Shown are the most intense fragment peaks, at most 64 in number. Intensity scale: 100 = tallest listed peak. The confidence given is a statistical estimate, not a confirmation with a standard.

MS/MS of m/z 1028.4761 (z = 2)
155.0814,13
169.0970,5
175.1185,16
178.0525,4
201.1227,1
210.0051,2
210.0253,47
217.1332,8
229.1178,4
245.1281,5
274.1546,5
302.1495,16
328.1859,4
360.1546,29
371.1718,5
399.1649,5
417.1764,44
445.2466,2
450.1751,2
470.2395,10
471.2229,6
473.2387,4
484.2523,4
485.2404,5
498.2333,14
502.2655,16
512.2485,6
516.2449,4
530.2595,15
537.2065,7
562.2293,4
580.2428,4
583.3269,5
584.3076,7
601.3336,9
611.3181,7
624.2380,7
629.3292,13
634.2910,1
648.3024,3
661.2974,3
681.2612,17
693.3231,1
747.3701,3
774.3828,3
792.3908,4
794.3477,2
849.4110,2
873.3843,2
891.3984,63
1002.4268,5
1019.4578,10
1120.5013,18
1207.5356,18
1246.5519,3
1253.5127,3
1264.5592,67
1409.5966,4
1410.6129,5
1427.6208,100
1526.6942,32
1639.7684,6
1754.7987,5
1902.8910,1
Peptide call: GPFDLVYGSTQPLGSSC[Carbamidomethyl]DR
Confidence: 99%
Other candidates: n/a
Chemical formula: C88H134N24O31S | Share of listed intensity explained: 80% | Backbone bonds with an ion: 16 of 18 | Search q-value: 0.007 | Source protein: DNA (cytosine-5)-methyltransferase 3-like (Dnmt3l, Q9CWR8) | Protein positions: 272-290 | Precursor neutral mass: 2054.938 Da | Order not shown by the fragments: G1-P2, C17-D18
Matched peaks: {"b2": 155.0814, "y1": 175.1185, "internal-DL-CO": 201.1227, "internal-PF-CO": 217.1332, "internal-DL": 229.1178, "internal-PF": 245.1281, "a3": 274.1546, "b3": 302.1495, "internal-DLV": 328.1859, "internal-PFD": 360.1546, "b4-H2O": 399.1649, "b4": 417.1764, "y3": 450.1751, "internal-PFDL": 473.2387, "a5": 502.2655, "b5-H2O": 512.2485, "b5": 530.2595, "y4": 537.2065, "a6": 601.3336, "b6-H2O": 611.3181, "y5": 624.2380, "b6": 629.3292, "y6": 681.2612, "b7-H2O": 774.3828, "b7": 792.3908, "y7": 794.3477, "b8": 849.4110, "y8-H2O": 873.3843, "y8": 891.3984, "y9-NH3": 1002.4268, "y9": 1019.4578, "y10": 1120.5013, "y11": 1207.5356, "y12-H2O": 1246.5519, "y12": 1264.5592, "y13-H2O": 1409.5966, "y13": 1427.6208, "y14": 1526.6942, "y15": 1639.7684, "y16": 1754.7987}

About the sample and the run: The sample is from Mus musculus. The study profiles post-translational modifications, especially lysine acetylation, of FLAG-tagged Dnmt3L immunoprecipitated from mouse embryonic stem cells. The aim is to find acetylated lysines that control Dnmt3L protein stability and the cells' developmental potential. A single gel-LC-MS/MS run is deposited. Conditions of this sample: strain: embryonic stem cells; material: FLAG immunoprecipitate, gel band near 50 kDa; extract: anti-FLAG immunoprecipitation, in-gel trypsin/LysC digest. Proteolysis: trypsin. The experiment used Q Exactive as its mass spectrometer.